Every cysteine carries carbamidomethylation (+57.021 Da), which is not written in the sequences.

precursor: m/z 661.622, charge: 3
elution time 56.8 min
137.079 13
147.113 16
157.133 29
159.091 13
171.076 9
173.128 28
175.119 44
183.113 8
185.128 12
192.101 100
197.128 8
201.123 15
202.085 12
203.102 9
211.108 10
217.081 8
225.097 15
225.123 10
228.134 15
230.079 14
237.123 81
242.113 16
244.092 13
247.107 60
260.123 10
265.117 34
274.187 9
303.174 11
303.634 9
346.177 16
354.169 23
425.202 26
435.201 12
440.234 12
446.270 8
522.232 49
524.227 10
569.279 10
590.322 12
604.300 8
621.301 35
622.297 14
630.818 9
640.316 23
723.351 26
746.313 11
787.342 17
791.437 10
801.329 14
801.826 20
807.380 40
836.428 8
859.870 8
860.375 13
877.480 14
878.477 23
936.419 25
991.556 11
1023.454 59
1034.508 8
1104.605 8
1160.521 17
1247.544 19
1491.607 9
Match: not identified
Measured neutral mass: 1981.844 Da

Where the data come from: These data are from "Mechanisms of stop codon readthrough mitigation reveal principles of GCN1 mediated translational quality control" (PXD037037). Species listed for the study: Caenorhabditis elegans and Homo sapiens. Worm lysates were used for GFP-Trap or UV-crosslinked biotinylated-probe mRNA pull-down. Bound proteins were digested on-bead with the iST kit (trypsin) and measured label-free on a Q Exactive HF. The protease here was trypsin. Acquisition: HCD on Q Exactive HF.